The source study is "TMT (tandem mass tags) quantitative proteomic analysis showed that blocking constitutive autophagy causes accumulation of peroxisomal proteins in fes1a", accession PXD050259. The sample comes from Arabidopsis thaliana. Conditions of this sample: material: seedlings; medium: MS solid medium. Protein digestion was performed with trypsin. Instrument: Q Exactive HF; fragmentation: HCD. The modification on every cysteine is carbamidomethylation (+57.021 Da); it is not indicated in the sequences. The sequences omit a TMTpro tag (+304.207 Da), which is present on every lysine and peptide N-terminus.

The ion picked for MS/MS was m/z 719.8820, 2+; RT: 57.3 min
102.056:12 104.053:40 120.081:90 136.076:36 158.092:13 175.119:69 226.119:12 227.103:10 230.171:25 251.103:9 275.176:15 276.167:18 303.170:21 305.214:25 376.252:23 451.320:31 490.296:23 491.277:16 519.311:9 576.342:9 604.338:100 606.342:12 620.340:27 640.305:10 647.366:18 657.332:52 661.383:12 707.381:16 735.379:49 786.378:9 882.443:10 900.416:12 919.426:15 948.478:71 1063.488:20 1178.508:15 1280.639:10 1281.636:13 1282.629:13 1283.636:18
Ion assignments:
ion	m/z
y1 +R	175.119
y2 +T	276.167
y8	948.478
b1 +A	376.252
b2 +N[Deamidated]	491.277
b4 +GL	661.383
y1-NH3	158.092
immonium E	102.056
immonium F	120.081
tag ion	305.214
Interpretation: AN[Deamidated]GLPEFETR, near certain, 99%
Modifications: deamidation on N2; Calculated monoisotopic mass: 1437.7424 Da; Mass error: +4.9 ppm; Share of listed intensity explained: 35%; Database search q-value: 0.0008